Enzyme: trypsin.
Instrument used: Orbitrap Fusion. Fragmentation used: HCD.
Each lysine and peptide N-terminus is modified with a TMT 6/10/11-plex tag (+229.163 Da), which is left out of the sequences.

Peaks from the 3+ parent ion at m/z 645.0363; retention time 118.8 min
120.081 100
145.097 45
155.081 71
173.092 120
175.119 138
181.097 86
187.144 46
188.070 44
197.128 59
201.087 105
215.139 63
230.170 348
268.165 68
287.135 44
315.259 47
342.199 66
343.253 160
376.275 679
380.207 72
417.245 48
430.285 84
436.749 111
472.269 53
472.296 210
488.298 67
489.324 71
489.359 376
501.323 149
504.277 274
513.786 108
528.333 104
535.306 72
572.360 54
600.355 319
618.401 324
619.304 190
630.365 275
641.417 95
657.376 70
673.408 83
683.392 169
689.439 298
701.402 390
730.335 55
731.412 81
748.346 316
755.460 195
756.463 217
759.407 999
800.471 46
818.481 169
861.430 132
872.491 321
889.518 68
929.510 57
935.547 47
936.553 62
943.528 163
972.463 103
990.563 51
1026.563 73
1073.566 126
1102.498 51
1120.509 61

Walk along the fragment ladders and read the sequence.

The precursor, m/z 645.0363 with charge state 3+, has neutral mass 1932.087 Da.

The y series is read from the C-terminus and starts from water plus a proton (19.018):
y1 376.275: +357.257 = K(+229.16)
y2 489.359: +113.084 = L/I
y3 618.401: +129.042 = E
y4 689.439: +71.038 = A
y5 818.481: +129.042 = E
y6 889.518: +71.037 = A
y7 990.563: +101.045 = T
Last y ion to MH+: 942.53 = a gap (residues unknown)

b ladder, starting at 1.007 for a proton, read from the N-terminus:
b2 430.285: +429.278 = perhaps L/I + S, or T + V, after taking off the terminal +229.16 (order unknown)
b3 501.323: +71.038 = A
b4 630.365: +129.042 = E
b5 759.407: +129.042 = E
b6 872.491: +113.084 = L/I
b7 943.528: +71.037 = A

Result: (429.278 Da)AEELATAEAELK, incomplete where a mass is shown. Leu and Ile weigh the same, so both are written L.

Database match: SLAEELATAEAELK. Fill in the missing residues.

429.278: [TMT6plex]-SL, 429.279 by calculation
Total: 1932.082 Da calculated, 1932.087 Da from the precursor.

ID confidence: 98%
Assignments: internal-AT-CO 145.10, internal-AT-H2O 155.08, internal-AT 173.09, internal-AE 201.09, whole tag 230.17, y1+ 376.28, b2+ 430.29, y6-NH3++ 436.75, y2+ 489.36, b3+ 501.32, y3+ 618.40, b4+ 630.37, y4+ 689.44, a5+ 731.41, b5+ 759.41, y5-H2O+ 800.47, y5+ 818.48, b6+ 872.49, y6+ 889.52, b7+ 943.53, y7+ 990.56, b8-H2O+ 1026.56